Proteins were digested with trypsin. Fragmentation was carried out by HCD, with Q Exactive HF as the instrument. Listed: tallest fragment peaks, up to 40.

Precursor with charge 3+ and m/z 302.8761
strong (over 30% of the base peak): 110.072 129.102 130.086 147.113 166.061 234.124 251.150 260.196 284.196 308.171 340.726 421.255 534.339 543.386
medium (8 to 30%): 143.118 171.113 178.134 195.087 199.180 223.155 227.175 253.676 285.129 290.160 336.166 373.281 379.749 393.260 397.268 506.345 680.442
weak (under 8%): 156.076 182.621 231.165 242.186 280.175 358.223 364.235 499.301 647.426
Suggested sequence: ILHGILLK
Confidence: 99%
Other possibilities: n/a
Formula: C44H79N11O9
Monoisotopic mass: 905.6062 Da
Precursor mass error: +0.3 ppm
Explained intensity: 84%
Fragment annotation:
147.113,y_1
260.196,y_2
373.281,y_3
543.386,y_5
680.442,y_6
340.726,y_6 2+
397.268,y_7 2+
227.175,b_2
364.235,b_3
182.621,b_3 2+
421.255,b_4
534.339,b_5
647.426,b_6
129.102,y_1-H2O
130.086,y_1-NH3
242.186,y_2-H2O
199.180,a_2
393.260,a_4
506.345,a_5
143.118,int. GI-CO
171.113,int. GI
195.087,int. HG
223.155,int. LH-CO
251.150,int. LH
284.196,int. GIL
308.171,int. LHG
110.072,H immonium